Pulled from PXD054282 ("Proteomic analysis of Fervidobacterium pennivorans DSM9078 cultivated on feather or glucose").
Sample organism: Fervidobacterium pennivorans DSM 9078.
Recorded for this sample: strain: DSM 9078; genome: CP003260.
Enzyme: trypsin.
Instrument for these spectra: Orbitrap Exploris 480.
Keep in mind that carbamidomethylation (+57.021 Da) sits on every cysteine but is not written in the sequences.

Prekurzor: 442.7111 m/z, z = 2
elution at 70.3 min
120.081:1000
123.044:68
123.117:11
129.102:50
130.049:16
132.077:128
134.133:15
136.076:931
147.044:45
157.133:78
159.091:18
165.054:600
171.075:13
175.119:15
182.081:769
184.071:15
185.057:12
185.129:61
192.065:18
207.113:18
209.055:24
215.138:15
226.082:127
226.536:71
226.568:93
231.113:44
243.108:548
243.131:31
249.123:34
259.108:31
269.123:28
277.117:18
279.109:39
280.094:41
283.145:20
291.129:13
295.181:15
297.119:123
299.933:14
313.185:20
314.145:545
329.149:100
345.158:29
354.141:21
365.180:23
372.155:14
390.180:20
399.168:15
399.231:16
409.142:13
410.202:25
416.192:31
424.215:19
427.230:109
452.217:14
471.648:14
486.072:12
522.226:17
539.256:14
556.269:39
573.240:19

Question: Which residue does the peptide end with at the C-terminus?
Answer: Y, that is, tyrosine.

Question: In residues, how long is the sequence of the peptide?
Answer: Length: 7 residues.

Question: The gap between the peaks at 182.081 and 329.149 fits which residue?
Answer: Gap 147.068: phenylalanine (F), residue mass 147.068.

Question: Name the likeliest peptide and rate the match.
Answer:
#1 NQAIEFY	highly likely, 90%

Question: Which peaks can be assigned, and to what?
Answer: 182.081 [y1 +Y]; 329.149 [y2 +F]; 243.108 [b2 +NQ]; 314.145 [b3 +A]; 427.230 [b4 +I]; 556.269 [b5 +E]; 226.082 [b2-NH3]; 297.119 [b3-NH3]; 410.202 [b4-NH3]; 399.231 [a4]; 157.133 [internal-AI-CO]; 185.129 [internal-AI]; 215.138 [internal-IE-CO]; 243.131 [internal-IE]; 249.123 [internal-EF-CO]; 259.108 [internal-EF-H2O]; 277.117 [internal-EF]; 313.185 [internal-QAI]; 120.081 [imm. F]; 136.076 [imm. Y]

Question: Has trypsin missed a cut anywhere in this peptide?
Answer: No, none.

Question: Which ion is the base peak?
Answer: The peak at m/z 120.081 is imm. F: the immonium ion of phenylalanine.